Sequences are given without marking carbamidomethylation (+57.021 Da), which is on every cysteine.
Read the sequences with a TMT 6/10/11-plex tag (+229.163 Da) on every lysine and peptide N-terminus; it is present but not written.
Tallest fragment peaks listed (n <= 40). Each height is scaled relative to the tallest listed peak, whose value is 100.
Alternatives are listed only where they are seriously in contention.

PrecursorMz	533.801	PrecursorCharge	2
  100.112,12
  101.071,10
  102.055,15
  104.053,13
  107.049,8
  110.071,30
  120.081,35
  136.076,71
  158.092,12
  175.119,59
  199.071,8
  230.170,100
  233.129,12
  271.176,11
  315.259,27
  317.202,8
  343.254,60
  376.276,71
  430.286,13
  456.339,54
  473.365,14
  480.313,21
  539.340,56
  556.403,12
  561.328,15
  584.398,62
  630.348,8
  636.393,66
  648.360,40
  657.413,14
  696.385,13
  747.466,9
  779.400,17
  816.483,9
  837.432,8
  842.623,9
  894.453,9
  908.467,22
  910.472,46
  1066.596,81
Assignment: SLMSMIR [99%]
Modified residues: only the fixed ones; Explained intensity: 33%; Protein match: Shootin-1 (SHTN1, A0MZ66); Residues: 372-378; Organism: Homo sapiens; Neutral mass: 1065.587 Da; Stretches of unproven order: none
Assignments:
  100.112,12 [unknown]
  101.071,10 [unknown]
  102.055,15 [unknown]
  104.053,13 [Imm-M]
  107.049,8 [unknown]
  110.071,30 [unknown]
  120.081,35 [unknown]
  136.076,71 [unknown]
  158.092,12 [y1-NH3+]
  175.119,59 [y1+]
  199.071,8 [unknown]
  230.170,100 [tag ion]
  233.129,12 [unknown]
  271.176,11 [y2-NH3+]
  315.259,27 [unknown]
  317.202,8 [b1+]
  343.254,60 [unknown]
  376.276,71 [unknown]
  430.286,13 [b2+]
  456.339,54 [unknown]
  473.365,14 [unknown]
  480.313,21 [unknown]
  539.340,56 [unknown]
  556.403,12 [unknown]
  561.328,15 [b3+]
  584.398,62 [unknown]
  630.348,8 [b4-H2O+]
  636.393,66 [unknown]
  648.360,40 [b4+]
  657.413,14 [unknown]
  696.385,13 [unknown]
  747.466,9 [unknown]
  779.400,17 [b5+]
  816.483,9 [unknown]
  837.432,8 [unknown]
  842.623,9 [unknown]
  894.453,9 [unknown]
  908.467,22 [unknown]
  910.472,46 [unknown]
  1066.596,81 [prec+]

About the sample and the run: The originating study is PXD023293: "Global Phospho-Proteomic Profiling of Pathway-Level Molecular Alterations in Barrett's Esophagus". Taxonomy: Homo sapiens. Experimental condition: material: esophageal biopsy; multiplexed: Barrett's esophagus, paired adjacent normal and non-Barrett's control biopsies. Enzymatic digestion was performed using trypsin. MS instrument: Q Exactive HF-X. The software merged each recognised isotope cluster into one peak at charge 1.